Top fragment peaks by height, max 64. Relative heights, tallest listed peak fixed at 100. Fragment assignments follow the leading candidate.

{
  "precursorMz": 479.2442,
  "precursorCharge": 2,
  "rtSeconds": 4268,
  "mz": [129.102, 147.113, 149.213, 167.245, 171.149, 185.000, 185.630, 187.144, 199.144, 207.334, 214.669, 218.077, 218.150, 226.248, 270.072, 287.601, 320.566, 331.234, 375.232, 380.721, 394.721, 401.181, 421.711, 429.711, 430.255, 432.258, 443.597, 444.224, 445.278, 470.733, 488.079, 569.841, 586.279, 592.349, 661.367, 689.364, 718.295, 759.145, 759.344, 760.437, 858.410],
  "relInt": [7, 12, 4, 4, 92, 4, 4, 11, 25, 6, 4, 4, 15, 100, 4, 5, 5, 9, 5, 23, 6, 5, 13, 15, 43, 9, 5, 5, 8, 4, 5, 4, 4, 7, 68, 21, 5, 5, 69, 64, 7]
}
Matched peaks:
y1 +K	147.113
y2 +A	218.150
y3 +L	331.234
y4 +N	445.278
y5 +F	592.349
y6 +S[Phospho]	759.344
y7 +V	858.410
y7++	429.711
b2 +VV	199.144
y1-H2O	129.102
y6-H3PO4	661.367
y7-H3PO4	760.437
y7-H3PO4++	380.721
a2	171.149
p-H3PO4++	430.255
p-NH3++	470.733
Putative peptide: VVS[Phospho]FNLAK
Probability correct: 99%
Formula: C41H69N10O14P; Theoretical neutral mass: 956.4732 Da; Precursor mass error: +0.6 ppm; Source protein: BTB/POZ domain-containing protein At3g44820 (At3g44820, Q9FYC8); Location: 274-281; Taxon: Arabidopsis thaliana; Precursor neutral mass: 956.474 Da

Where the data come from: Material from Arabidopsis thaliana was analysed. Phosphopeptides enriched by HAMMOC (hydroxy acid-modified metal oxide chromatography); label-free quantification by data-dependent acquisition on a Q Exactive. Sample details: strain: Col-0; genotype: wild type; material: root; treatment: abscisic acid (ABA); dose: 50 µM; time: 0 min; extract: phosphopeptide enrichment (HAMMOC). The protease here was trypsin. MS instrument: Q Exactive | fragmentation: HCD.